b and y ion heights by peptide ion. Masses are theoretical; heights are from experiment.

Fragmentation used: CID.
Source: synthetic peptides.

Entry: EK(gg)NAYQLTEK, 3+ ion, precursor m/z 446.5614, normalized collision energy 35
{147.113, 2} y1
{245.647, 5} y4(2+)
{276.155, 4} y2
{279.138, 1} b4(2+)
{309.676, 18} y5(2+)
{360.669, 24} b5(2+)
{372.188, 1} b2
{377.203, 27} y3
{391.208, 14} y6(2+)
{424.698, 36} b6(2+)
{426.727, 12} y7(2+)
{481.241, 7} b7(2+)
{483.748, 1} y8(2+)
{490.287, 85} y4
{531.764, 3} b8(2+)
{557.268, 5} b4
{596.286, 4} b9(2+)
{604.817, 1} y9(2+)
{618.346, 100} y5
{720.331, 4} b5
{781.409, 7} y6
{848.390, 2} b6

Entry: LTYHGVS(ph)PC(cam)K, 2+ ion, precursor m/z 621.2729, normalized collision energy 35
{404.196, 5} y3
{514.207, 3} y8(2+)
{515.261, 3} b4
{564.731, 2} y9(2+)
{571.195, 2} y4
{572.283, 100} b5
{671.351, 2} b6
{727.284, 3} y6
{864.343, 2} y7